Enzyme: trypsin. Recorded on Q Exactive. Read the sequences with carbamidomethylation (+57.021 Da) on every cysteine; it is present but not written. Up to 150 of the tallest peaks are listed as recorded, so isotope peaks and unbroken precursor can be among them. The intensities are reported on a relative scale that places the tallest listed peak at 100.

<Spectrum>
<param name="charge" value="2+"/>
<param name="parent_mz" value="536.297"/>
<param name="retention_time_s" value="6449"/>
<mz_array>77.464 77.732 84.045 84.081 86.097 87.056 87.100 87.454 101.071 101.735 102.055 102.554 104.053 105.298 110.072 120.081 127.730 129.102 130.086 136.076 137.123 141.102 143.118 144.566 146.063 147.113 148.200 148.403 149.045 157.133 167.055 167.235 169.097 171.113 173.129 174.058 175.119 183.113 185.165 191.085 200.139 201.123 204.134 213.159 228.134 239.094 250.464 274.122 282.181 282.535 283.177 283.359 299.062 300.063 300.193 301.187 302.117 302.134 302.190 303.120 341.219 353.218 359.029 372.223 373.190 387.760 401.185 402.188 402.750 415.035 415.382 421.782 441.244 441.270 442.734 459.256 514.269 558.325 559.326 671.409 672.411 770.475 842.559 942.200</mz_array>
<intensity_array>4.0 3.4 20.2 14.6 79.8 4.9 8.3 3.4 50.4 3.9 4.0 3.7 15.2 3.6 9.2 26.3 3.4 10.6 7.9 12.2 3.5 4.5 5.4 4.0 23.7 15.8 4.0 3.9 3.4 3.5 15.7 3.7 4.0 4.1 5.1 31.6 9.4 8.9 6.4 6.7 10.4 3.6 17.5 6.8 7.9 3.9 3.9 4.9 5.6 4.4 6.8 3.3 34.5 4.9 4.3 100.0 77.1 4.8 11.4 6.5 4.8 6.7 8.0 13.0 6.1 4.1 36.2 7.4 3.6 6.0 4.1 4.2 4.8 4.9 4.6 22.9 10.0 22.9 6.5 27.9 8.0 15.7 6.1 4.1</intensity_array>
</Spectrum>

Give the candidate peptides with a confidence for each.
(ac)-MQVLVSAPGK
Probability: 99%

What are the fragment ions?
301.187 (y3+) | 86.097 (Imm-L/I) | 302.117 (b2+) | 101.071 (Imm-Q) | 401.185 (b3+) | 174.058 (b1+) | 671.409 (y7+) | 146.063 (a1+) | 558.325 (y6+) | 459.256 (y5+) | 84.045 (Imm-Q-NH3) | 204.134 (y2+) | 147.113 (y1+) | 770.475 (y8+) | 104.053 (Imm-M) | 84.081 (Imm-K-NH3) | 372.223 (y4+) | 302.190 (y3+ isotope) | 129.102 (y1-H2O+) | 200.139 (int QV-CO) | 514.269 (b4+) | 87.100 (Imm-L/I isotope) | 672.411 (y7+ isotope) | 228.134 (int QV) | 130.086 (y1-NH3+) | 402.188 (b3+ isotope) | 213.159 (int VL) | 283.177 (y3-H2O+) | 559.326 (y6+ isotope) | 303.120 (b2+ isotope) | 185.165 (int VL-CO) | 373.190 (a3+) | 282.181 (int LVS-H2O) | 274.122 (a2+) | 341.219 (int QVL) | 441.244 (y5-H2O+) | 141.102 (int AP-CO) | 300.193 (int LVS) | 169.097 (int AP)

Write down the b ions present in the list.
b1, b2, b3 and b4.

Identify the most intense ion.
m/z: 301.187 | Ion: y3+ | Description: the last 3 residues (PGK), charge 1+

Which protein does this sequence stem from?
Mevalonate kinase (mvk, A0A8C4IFH7), residues 1 to 10.